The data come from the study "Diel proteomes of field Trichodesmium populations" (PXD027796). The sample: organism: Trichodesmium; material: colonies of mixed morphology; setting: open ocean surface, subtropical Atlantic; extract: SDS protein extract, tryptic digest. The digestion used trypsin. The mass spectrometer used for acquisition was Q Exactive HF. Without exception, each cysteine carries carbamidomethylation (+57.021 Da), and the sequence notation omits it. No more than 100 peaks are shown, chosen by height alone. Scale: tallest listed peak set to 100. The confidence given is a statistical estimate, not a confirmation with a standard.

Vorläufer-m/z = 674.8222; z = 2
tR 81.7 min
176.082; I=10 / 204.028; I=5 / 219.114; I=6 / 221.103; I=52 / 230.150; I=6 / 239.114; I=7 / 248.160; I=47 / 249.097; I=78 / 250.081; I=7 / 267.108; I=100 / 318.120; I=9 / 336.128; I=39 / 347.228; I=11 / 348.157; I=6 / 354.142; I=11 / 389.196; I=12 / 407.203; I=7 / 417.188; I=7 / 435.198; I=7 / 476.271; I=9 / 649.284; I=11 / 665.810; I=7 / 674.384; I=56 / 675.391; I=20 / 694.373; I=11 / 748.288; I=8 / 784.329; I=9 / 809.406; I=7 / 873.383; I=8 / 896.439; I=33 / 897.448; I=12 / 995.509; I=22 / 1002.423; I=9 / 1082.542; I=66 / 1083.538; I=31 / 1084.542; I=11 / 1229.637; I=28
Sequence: EHSVSDFAEVTK (0.99)
PTMs: none
Elemental formula: C58H89N15O22
Theoretical neutral mass: 1347.6307 Da
Precursor error: -0.6 ppm
Order not shown by the fragments: E1-H2, F7-A8, T11-K12
What each peak is: 219.114 -> internal FA; 230.150 -> y(2)-H2O+; 239.114 -> a(2)+; 248.160 -> y(2)+; 249.097 -> b(2)-H2O+; 267.108 -> b(2)+; 336.128 -> b(3)-H2O+; 347.228 -> y(3)+; 348.157 -> internal FAE; 354.142 -> b(3)+; 435.198 -> b(4)-H2O+; 476.271 -> y(4)+; 665.810 -> prec-H2O++; 694.373 -> y(6)+; 784.329 -> b(7)-H2O+; 809.406 -> y(7)+; 873.383 -> b(8)+; 896.439 -> y(8)+; 897.448 -> y(8)+ iso1; 995.509 -> y(9)+; 1002.423 -> b(9)+; 1082.542 -> y(10)+; 1083.538 -> y(10)+ iso1; 1084.542 -> y(10)+ iso2